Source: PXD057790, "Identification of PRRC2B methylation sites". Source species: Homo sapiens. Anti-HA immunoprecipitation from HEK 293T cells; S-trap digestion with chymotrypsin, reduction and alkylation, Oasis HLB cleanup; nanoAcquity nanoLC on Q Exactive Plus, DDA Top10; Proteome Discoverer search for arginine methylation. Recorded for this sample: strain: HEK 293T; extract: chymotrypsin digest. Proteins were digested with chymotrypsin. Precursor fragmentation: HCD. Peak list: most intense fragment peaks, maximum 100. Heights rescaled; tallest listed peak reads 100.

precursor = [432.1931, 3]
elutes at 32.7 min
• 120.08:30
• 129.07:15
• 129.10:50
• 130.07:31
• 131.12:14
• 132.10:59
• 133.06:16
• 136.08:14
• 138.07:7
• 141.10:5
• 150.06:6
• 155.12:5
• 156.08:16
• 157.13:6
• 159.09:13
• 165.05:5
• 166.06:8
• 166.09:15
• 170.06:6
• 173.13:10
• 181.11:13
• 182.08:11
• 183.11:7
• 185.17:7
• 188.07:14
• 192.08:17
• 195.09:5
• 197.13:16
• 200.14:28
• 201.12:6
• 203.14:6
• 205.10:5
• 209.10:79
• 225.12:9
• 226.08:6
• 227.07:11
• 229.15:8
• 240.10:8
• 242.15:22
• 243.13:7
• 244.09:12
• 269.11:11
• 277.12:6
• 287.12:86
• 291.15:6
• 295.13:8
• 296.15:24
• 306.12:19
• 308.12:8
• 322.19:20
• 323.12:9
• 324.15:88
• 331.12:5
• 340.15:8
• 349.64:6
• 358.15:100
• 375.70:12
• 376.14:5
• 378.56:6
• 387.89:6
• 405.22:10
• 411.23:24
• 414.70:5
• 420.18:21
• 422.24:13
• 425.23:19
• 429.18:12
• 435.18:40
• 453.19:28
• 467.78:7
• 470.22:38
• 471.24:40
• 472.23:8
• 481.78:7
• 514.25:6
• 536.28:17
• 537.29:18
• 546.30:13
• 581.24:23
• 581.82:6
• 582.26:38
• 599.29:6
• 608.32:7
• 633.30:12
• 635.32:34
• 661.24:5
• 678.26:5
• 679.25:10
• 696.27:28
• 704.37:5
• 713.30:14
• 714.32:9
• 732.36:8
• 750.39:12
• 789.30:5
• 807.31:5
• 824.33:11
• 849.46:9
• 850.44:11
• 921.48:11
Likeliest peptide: HWEQDQIAHM, 99%
PTMs: none | Calculated monoisotopic mass: 1293.5561 Da | Precursor mass error: +1.1 ppm | Protein match: ATP-binding cassette sub-family F member 2 (ABCF2, Q9UG63) | Location: 329-338 | Taxon: Homo sapiens | Measured neutral mass: 1293.557 Da | Termini: one end was not made by the enzyme | Residues whose order the peaks leave open: H1-W2
Fragment annotation:
y3	358.15
b2	324.15
y2	287.12
y4	471.24
b3-H2O	435.18
y5-NH3	582.26
b3	453.19
b5	696.27
a2	296.15
b4	581.24
internal IAH	322.19
imm(W)	159.09
b6	824.33
y2-H2O	269.11
b5-NH3	679.25
y6	714.32
y1	150.06
y5	599.29
b6-NH3	807.31
b5-H2O	678.26